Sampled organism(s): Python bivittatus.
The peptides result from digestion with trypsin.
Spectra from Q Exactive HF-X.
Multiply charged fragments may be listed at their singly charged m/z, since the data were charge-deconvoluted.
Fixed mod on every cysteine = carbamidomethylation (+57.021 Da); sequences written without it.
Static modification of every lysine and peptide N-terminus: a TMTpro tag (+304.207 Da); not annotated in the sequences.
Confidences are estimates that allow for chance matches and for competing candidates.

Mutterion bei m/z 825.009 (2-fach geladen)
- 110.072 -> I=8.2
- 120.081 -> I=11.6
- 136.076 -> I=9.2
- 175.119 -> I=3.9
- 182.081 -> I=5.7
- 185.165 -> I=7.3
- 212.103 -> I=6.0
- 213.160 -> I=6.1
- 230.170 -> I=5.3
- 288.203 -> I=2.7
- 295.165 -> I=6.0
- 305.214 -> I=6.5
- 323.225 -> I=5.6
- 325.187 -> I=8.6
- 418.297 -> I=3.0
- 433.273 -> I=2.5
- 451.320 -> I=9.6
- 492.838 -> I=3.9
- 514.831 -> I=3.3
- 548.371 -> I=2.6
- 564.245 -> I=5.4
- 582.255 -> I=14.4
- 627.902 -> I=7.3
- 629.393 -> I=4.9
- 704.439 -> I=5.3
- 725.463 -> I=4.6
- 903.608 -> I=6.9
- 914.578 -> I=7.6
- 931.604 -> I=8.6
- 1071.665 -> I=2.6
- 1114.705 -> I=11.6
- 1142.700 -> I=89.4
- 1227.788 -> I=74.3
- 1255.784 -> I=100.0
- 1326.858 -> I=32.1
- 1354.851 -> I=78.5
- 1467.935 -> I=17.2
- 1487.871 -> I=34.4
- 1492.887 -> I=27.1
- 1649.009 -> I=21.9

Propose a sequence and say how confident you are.
LRFPLPNIVLY (99%)

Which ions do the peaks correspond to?
120.08 Imm-F; 136.08 Imm-Y; 182.08 y1; 185.17 int(IV-CO); 212.10 int(PN); 213.16 int(IV); 295.17 y2; 305.21 intact tag; 325.19 int(LPN); 418.30 b1; 514.83 b6++; 704.44 b3-NH3; 725.46 b10-H2O++; 903.61 a5; 914.58 b5-NH3; 931.60 b5; 1114.71 a7; 1142.70 b7; 1227.79 a8; 1255.78 b8; 1326.86 a9; 1354.85 b9; 1467.94 b10; 1649.01 parent

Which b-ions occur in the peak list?
b1, b5, b6, b7, b8, b9 and b10.

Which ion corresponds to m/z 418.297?
m/z 418.297 is due to b1, that is, the first residue (L), charge 1+.

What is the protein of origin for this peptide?
DCC-interacting protein 13-alpha (APPL1, A0A9F2WJC9), residues 562 to 572.

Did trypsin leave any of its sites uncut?
Count: 1. Location: after R2.